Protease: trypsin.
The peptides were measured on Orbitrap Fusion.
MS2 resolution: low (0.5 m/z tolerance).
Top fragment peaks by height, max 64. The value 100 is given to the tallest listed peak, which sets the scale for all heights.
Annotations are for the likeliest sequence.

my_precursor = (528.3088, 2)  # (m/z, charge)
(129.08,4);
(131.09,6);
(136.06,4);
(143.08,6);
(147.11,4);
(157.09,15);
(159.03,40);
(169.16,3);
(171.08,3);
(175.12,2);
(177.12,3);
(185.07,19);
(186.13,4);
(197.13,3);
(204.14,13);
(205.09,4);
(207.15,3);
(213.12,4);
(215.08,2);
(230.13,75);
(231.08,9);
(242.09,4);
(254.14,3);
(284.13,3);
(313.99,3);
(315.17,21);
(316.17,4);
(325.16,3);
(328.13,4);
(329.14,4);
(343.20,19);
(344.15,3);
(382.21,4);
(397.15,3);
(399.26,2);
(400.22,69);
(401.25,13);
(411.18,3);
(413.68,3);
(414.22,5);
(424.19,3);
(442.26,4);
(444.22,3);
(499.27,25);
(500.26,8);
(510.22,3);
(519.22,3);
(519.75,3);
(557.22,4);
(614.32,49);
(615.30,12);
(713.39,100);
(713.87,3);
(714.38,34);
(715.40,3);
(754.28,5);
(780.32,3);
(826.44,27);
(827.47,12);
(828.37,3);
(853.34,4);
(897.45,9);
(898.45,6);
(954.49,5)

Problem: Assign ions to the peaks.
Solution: 147.11 is y1, 442.26 is y4, 826.44 is y8, 230.13 is b2, 414.22 is b4, 614.32 is b6, 129.08 is y1-H2O, 213.12 is b2-NH3, 325.16 is b3-H2O, 397.15 is b4-NH3, 315.17 is a3, 343.20 is b3 or y3, 713.39 is y7 or b7, 615.30 is b6 isotope, 827.47 is y8 isotope

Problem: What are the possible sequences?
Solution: {"DNLASIVPVK": "confident, 98%"}

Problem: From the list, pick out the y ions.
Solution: y1, y4 and y8.